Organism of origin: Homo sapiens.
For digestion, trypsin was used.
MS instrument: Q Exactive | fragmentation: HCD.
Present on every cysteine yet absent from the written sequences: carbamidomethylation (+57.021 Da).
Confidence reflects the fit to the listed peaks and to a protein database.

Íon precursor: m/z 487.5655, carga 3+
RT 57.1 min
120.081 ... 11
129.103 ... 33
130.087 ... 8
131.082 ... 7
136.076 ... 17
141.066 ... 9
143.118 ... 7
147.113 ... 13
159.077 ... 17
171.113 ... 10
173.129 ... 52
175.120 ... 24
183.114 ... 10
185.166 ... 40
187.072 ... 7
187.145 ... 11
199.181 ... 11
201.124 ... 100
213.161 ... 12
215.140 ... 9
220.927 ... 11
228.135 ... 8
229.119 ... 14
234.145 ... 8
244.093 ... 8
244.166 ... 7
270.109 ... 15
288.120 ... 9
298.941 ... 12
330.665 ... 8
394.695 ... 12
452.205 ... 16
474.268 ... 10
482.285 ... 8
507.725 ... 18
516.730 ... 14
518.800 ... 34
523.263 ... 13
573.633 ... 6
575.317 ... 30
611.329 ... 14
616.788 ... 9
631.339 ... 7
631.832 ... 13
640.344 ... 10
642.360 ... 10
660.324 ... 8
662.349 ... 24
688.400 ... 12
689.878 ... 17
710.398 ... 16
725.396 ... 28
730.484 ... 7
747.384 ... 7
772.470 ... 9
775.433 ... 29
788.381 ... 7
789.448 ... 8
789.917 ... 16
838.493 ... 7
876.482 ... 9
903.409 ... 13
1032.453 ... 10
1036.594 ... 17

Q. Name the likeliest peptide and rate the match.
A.
1. DLSLEN(deam)GAHAYNR, probability 99%

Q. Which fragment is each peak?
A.
175.120 → y1+
523.263 → y4+
660.324 → y5+
330.665 → y5++
788.381 → y7+
394.695 → y7++
903.409 → y8+
452.205 → y8++
1032.453 → y9+
516.730 → y9++
616.788 → y11++
229.119 → b2+
507.725 → y9-H2O++
201.124 → a2+
244.093 → int(N(deam)GA)
136.076 → imm Y

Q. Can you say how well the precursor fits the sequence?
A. theoretical_mz=487.5637; error=+3.8 ppm.

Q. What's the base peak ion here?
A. The peak at m/z 201.124 belongs to a2+, i.e. the first 2 residues (DL), charge 1+, minus CO.

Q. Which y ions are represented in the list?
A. y1, y4, y5, y7, y8, y9 and y11.